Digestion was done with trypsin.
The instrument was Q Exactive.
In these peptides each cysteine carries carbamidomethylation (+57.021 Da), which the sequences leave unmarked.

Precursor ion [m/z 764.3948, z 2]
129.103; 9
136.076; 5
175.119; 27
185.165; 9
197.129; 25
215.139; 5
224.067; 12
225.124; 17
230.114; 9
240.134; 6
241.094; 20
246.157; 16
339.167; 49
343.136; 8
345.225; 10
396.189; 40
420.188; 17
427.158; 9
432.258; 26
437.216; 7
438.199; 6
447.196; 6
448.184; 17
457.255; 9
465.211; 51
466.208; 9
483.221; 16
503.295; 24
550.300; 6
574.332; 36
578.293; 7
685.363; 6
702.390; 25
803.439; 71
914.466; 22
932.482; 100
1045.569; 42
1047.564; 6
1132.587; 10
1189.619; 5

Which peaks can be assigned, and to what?
175.119 y1 +R | 246.157 y2 +A | 345.225 y3 +V | 432.258 y4 +S | 503.295 y5 +A | 574.332 y6 +A | 702.390 y7 +Q | 803.439 y8 +T | 932.482 y9 +E | 1045.569 y10 +I | 1189.619 y12 +GS | 225.124 b2 +(-17.03)-QL | 339.167 b3 +N | 396.189 b4 +G | 483.221 b5 +S | 685.363 y7-17 | 914.466 y9-18 | 465.211 b5-18 | 578.293 b6-18 | 197.129 a2 | 230.114 internal TQ

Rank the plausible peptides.
(-17.03)-QLNGSIETQAASVAR (almost certain)

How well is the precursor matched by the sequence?
The calculated value is m/z 764.3917, and the resulting error is +4.0 ppm.

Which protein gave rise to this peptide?
Methyl-accepting chemotaxis protein (FUT82_01155, A0AAE6IRK4, Treponema phagedenis), residues 332 to 346 (other genes whose proteins hold it: 2).